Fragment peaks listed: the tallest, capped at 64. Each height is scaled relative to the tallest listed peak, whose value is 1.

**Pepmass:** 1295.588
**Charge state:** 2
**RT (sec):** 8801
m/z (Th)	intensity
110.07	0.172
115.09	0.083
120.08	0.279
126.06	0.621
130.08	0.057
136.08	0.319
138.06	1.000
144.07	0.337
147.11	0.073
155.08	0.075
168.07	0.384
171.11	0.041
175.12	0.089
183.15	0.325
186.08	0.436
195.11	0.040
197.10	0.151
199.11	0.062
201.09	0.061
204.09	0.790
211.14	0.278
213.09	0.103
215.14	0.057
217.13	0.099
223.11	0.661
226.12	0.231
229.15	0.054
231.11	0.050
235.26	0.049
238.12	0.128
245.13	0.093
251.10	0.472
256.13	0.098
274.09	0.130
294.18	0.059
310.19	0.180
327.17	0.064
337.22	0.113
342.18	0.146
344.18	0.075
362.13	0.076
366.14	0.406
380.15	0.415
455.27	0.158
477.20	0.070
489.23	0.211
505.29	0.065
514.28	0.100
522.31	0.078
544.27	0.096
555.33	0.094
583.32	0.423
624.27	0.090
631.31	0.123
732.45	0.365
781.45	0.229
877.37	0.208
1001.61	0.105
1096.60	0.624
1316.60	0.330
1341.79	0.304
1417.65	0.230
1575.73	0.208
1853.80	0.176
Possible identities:
1) SYEFPIYDGTTGPSVVDMSSFYK (98%)
Backbone bonds with an ion: 9 of 22 | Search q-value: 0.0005 | Precursor neutral mass: 2589.161 Da
What each peak is:
223.11  a2
251.10  b2
380.15  b3
136.08  imm Y
120.08  imm F
1417.65  y13
489.23  int. PIYD
1575.73  y15
877.37  y7
238.12  int. TGP-H2O
631.31  y5
256.13  int. TGP
544.27  y4
624.27  b5
362.13  b3-H2O
147.11  y1

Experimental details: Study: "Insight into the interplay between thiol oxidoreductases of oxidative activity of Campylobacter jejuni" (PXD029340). The sample under study is from Campylobacter jejuni subsp. jejuni 81116. Sample conditions: strain: 81116; genome: CP000814; material: cells; extract: periplasmic proteins (osmotic shock, TCA precipitation); medium: BHI with 5% fetal bovine serum; time: 16-18 h; setting: microaerobic, 37 °C. The protein sample was treated with trypsin for digestion. MS/MS acquired on Q Exactive.